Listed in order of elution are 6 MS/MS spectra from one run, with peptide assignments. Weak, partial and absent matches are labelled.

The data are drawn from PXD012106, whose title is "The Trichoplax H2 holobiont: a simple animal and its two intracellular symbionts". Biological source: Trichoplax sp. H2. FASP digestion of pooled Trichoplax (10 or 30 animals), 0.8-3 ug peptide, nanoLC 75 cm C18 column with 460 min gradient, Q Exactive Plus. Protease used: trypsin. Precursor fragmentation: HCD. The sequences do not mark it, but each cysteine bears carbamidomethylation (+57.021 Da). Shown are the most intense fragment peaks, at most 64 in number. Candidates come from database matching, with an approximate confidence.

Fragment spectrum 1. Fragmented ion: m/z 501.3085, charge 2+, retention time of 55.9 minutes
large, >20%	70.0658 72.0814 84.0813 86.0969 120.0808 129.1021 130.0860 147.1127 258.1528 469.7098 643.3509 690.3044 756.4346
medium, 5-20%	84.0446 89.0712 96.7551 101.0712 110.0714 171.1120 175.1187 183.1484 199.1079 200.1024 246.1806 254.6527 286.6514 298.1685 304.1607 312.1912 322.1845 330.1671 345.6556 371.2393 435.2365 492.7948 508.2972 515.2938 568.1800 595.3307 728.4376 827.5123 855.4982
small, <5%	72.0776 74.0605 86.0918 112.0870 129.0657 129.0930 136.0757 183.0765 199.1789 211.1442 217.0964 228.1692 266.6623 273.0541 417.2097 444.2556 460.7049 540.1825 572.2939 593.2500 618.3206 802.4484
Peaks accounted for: 72.0814 immonium V, 74.0605 immonium T, 84.0446 immonium Q-NH3, 84.0813 immonium K-NH3, 86.0969 immonium L/I, 101.0712 immonium Q, 112.0870 immonium R-NH3, 129.1021 y1-H2O, 130.0860 y1-NH3, 147.1127 y1, 171.1120 int(VA), 200.1024 int(AQ), 228.1692 y2-H2O, 246.1806 y2, 258.1528 b5 2+, 444.2556 b4, 492.7948 precursor-NH3 2+, 515.2938 b5, 643.3509 b6, 728.4376 a7, 756.4346 b7, 827.5123 a8, 855.4982 b8
Candidates:
* RSTVAQLVK - 70%
Neutral mass: 1000.602 Da

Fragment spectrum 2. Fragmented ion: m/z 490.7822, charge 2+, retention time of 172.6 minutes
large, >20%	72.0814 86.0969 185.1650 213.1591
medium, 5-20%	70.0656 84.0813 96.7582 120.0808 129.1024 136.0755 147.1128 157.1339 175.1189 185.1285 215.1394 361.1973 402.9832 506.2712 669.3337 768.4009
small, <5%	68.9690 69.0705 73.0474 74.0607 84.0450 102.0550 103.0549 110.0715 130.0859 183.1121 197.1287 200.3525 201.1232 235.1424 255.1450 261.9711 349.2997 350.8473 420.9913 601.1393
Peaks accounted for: 70.0656 immonium P, 72.0814 immonium V, 86.0969 immonium L/I, 120.0808 immonium F, 136.0755 immonium Y, 175.1189 y1, 185.1650 a2, 213.1591 b2, 255.1450 y2-NH3, 506.2712 y4, 669.3337 y5, 768.4009 y6
Candidates:
* VIVYSFPR - 70%
Neutral mass: 979.550 Da

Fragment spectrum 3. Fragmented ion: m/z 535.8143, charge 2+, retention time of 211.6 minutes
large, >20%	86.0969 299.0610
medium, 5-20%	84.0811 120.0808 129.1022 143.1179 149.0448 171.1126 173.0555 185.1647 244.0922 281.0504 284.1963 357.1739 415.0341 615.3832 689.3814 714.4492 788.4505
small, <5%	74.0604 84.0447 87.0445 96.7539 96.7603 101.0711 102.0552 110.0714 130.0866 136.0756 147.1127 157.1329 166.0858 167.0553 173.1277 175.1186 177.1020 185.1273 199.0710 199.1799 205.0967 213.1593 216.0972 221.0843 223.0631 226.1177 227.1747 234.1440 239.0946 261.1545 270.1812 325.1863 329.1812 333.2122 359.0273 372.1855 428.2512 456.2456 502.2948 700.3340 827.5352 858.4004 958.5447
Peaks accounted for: none made
Candidates: not identified
Neutral mass: 1069.614 Da

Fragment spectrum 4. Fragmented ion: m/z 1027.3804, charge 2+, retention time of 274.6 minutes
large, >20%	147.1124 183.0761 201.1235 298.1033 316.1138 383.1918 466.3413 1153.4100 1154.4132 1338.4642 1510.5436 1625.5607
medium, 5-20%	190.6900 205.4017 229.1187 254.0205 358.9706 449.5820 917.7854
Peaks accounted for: none made
Candidates: no reliable match
Neutral mass: 2052.746 Da

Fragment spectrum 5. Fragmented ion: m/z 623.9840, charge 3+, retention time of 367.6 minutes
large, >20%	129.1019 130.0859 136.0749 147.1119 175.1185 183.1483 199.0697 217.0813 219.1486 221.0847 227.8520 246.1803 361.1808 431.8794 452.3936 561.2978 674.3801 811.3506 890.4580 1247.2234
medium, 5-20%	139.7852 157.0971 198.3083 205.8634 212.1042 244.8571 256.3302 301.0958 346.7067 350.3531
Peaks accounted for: none made
Candidates: no reliable match
Neutral mass: 1868.930 Da

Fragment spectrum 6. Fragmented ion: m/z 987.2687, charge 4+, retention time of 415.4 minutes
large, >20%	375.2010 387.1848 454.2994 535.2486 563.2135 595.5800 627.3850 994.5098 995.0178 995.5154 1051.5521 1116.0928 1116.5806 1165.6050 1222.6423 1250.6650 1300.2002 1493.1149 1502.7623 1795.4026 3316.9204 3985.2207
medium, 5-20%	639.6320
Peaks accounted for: none made
Candidates: unknown
Neutral mass: 3945.046 Da